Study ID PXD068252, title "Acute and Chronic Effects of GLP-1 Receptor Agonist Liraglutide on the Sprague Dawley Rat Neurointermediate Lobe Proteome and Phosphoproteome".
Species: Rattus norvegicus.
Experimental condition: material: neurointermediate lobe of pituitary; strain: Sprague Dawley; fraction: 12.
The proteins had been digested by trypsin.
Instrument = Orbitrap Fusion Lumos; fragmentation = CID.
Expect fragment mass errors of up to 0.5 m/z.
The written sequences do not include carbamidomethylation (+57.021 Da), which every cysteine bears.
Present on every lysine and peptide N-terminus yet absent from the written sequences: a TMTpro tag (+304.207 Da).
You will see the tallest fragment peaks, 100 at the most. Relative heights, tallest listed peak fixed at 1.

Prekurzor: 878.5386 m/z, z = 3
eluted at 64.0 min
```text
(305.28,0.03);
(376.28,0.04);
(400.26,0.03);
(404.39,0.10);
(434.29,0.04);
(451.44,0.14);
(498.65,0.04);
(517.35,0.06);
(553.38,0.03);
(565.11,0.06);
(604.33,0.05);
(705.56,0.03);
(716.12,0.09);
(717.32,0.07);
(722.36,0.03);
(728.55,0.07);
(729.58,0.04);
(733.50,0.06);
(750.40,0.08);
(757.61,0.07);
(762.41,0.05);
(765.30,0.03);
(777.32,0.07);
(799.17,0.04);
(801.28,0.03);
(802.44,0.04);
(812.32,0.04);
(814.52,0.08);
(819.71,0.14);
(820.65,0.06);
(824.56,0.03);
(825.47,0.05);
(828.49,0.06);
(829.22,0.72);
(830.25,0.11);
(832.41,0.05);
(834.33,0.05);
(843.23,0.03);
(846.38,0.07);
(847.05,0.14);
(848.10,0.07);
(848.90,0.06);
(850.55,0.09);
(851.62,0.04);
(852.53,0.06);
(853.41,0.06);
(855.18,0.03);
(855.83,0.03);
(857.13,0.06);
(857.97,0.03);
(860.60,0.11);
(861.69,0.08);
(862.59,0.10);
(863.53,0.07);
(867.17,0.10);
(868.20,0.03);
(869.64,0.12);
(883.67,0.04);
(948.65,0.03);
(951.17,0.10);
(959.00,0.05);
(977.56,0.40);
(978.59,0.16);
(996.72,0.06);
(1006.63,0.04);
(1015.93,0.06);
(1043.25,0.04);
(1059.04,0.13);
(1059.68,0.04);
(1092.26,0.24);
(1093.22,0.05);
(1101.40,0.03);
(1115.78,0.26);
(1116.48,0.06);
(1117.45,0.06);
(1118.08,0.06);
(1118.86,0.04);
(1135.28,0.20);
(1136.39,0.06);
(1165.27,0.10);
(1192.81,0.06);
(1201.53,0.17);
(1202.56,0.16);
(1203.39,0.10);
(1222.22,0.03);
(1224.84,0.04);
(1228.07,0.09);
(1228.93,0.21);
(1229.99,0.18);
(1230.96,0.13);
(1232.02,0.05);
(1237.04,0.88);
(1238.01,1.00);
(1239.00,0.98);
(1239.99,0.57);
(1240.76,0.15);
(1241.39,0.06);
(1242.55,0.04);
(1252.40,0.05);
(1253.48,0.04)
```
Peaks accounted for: 404.39 -> b1, 451.44 -> y1, 517.35 -> b2, 604.33 -> b3, 733.50 -> b4, 819.71 -> b9²⁺, 829.22 -> y6²⁺, 862.59 -> b5, 863.53 -> b5 13C, 867.17 -> b10-H2O²⁺, 883.67 -> y2, 951.17 -> y8²⁺, 977.56 -> b6, 978.59 -> b6 13C, 996.72 -> y3, 1059.04 -> y10²⁺, 1092.26 -> b11²⁺, 1115.78 -> y11²⁺, 1224.84 -> y5
Leading candidate: VLSEEDKNNIKK
ID confidence: 99%
Modified residues: only the fixed ones
Molecular formula: C92[13C]28H205N21[15N]8O34
Bond coverage: 10 of 11
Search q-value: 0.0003
Species: Rattus norvegicus
Neutral mass: 2632.594 Da
Stretches of unproven order: none